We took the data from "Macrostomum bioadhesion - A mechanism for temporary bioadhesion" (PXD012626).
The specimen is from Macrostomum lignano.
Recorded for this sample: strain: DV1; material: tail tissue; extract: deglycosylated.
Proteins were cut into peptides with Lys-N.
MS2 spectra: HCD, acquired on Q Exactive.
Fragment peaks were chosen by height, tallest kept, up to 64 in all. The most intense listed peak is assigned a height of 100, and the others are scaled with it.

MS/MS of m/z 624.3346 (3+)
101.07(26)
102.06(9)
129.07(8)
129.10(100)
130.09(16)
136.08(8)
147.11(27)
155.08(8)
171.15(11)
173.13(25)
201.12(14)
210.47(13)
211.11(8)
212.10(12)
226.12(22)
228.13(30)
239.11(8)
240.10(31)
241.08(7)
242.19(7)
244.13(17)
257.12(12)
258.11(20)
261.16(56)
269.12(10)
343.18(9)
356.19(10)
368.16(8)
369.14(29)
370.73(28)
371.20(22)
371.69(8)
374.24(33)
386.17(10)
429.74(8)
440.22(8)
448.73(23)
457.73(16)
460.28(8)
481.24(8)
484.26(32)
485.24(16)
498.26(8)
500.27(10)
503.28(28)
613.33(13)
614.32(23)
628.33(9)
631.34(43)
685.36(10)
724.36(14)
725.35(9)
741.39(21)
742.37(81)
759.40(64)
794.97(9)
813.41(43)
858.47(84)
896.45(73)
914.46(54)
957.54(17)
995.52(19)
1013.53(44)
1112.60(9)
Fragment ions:
* 101.07 = Imm-Q
* 102.06 = Imm-E
* 129.07 = int. GA
* 129.10 = y1-18
* 130.09 = y1-17
* 147.11 = y1
* 173.13 = int. TV-28
* 201.12 = int. TV
* 228.13 = int. VQ
* 240.10 = int. EQ-18
* 242.19 = b2
* 244.13 = y2-17
* 257.12 = int. QQ
* 258.11 = int. EQ
* 261.16 = y2
* 343.18 = b6^2+
* 356.19 = int. VQQ
* 368.16 = int. QQE-18
* 371.20 = y6-18^2+
* 371.69 = b7^2+
* 374.24 = y3
* 386.17 = int. QQE
* 429.74 = y7^2+
* 448.73 = b9-18^2+
* 457.73 = b9^2+
* 485.24 = int. VQQE
* 498.26 = b10-18^2+
* 500.27 = b4
* 503.28 = y4
* 613.33 = y5-18
* 614.32 = y5-17
* 628.33 = b5
* 631.34 = y5
* 685.36 = b6
* 724.36 = b7-18
* 725.35 = b7-17
* 741.39 = y6-18
* 742.37 = b7
* 759.40 = y6
* 813.41 = b8
* 858.47 = y7
* 896.45 = b9-18
* 914.46 = b9
* 957.54 = y8
* 995.52 = b10-18
* 1013.53 = b10
* 1112.60 = b11
Leading candidate: KLEEQGGATVVQQELNK
Posterior probability: 99%
Modifications: none
Elemental formula: C79H135N23O29
Calculated monoisotopic mass: 1869.9796 Da
Precursor mass error: +1.3 ppm
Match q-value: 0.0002
Observed mass: 1869.982 Da